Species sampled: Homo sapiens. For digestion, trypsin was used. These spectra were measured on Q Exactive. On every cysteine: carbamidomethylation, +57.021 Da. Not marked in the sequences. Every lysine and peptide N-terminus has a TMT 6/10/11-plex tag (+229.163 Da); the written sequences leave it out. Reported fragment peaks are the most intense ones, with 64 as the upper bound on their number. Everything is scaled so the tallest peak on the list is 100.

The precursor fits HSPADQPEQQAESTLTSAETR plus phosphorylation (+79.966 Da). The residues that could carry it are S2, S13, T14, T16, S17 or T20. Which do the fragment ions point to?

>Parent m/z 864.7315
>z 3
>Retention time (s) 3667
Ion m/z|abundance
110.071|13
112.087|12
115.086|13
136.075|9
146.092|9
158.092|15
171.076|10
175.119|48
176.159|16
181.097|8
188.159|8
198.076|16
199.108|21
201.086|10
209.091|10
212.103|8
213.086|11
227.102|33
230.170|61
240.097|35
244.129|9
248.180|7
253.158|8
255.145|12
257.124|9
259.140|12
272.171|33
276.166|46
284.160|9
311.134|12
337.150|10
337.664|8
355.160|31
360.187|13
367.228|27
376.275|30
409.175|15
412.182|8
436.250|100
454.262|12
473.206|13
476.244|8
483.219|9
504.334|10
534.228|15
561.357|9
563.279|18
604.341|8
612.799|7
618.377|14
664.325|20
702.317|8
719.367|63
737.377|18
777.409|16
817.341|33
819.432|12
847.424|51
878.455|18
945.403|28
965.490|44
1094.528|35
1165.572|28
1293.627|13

S2 carries the modification: HS[Phospho]PADQPEQQAESTLTSAETR. S2 fits b5 at 817.341, y9 at 965.490 and y10 at 1094.528; the alternative, S13, fails to. Supporting ion data: b5 at 817.341, y9 at 965.490 and y10 at 1094.528. Fit: S2, not T14. ion(s): b5 at 817.341, y9 at 965.490 and y10 at 1094.528 | fits: S2 | does not fit: T16.

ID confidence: near certain
Ions assigned: 110.071 (imm(H)); 112.087 (imm(R-NH3)); 158.092 (y1-NH3); 175.119 (y1); 199.108 (internal PE-CO); 201.086 (internal AE); 209.091 (internal PE-H2O); 227.102 (internal PE); 230.170 (intact tag); 257.124 (internal QQ); 259.140 (y2-NH3); 276.166 (y2); 337.150 (internal QPE-H2O); 355.160 (internal QPE); 360.187 (b5-H3PO4^2); 367.228 (b1); 409.175 (b5^2); 412.182 (internal PADQ); 436.250 (b2-H3PO4); 473.206 (b6^2); 476.244 (y4); 483.219 (internal QPEQ); 534.228 (b2); 563.279 (y5); 604.341 (b4-H3PO4); 664.325 (y6); 702.317 (b4); 719.367 (b5-H3PO4); 777.409 (y7); 817.341 (b5); 847.424 (b6-H3PO4); 878.455 (y8); 945.403 (b6); 965.490 (y9); 1094.528 (y10); 1165.572 (y11); 1293.627 (y12)